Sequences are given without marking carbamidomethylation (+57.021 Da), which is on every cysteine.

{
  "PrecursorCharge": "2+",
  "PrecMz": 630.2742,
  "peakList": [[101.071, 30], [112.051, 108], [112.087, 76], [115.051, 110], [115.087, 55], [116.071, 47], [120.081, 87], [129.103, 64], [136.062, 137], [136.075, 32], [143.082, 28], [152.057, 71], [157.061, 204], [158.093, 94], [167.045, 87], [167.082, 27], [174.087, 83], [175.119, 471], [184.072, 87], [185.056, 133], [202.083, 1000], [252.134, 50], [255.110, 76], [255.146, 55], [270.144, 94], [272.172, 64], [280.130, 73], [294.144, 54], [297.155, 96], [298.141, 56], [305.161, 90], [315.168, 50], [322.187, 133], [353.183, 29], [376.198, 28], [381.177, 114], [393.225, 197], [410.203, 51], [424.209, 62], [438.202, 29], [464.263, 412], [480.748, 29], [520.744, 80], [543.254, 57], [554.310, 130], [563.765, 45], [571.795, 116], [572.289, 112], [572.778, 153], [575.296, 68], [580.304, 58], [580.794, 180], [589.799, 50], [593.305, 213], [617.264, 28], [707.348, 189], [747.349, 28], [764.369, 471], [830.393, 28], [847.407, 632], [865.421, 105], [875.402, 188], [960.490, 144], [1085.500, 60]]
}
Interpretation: SNLT[+79.9663]GNEAAFR [high]
Chemical formula: C49H79N16O21P | Calculated monoisotopic mass: 1258.5343 Da | Precursor mass error: -0.4 ppm | Bond coverage: 9 of 10 | Neutral mass: 1258.534 Da | Order taken from the database: S1-N2
Annotation: immonium R-NH3 112.087, int(AA-CO) 115.087, immonium F 120.081, int(AA) 143.082, y(1)-NH3 158.093, a(2) 174.087, y(1) 175.119, b(2)-H2O 184.072, b(2)-NH3 185.056, b(2) 202.083, y(5)²⁺ 297.155, b(3)-NH3 298.141, y(2)-NH3 305.161, b(3) 315.168, y(2) 322.187, y(3)-NH3 376.198, y(3) 393.225, y(8)-H3PO4²⁺ 424.209, y(4) 464.263, y(9)-H3PO4²⁺ 480.748, y(5)-H2O 575.296, y(5) 593.305, y(6) 707.348, y(7)-NH3 747.349, y(7) 764.369, y(8)-H3PO4 847.407, y(9)-H3PO4 960.490

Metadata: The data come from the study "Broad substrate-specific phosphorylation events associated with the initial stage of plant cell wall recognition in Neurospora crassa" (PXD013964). Sample origin: Neurospora crassa. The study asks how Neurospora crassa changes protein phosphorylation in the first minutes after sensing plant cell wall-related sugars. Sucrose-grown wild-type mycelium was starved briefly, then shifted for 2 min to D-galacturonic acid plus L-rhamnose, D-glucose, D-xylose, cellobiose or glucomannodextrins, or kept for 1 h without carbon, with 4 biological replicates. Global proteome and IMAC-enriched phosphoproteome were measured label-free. Recorded for this sample: strain: FGSC 2489; genotype: wild type; medium: Vogel's salts, pre-grown on 2% sucrose; treatment: D-glucose; dose: 2 mM; time: 2 minute; extract: IMAC phosphopeptide enrichment. The instrument was Q Exactive.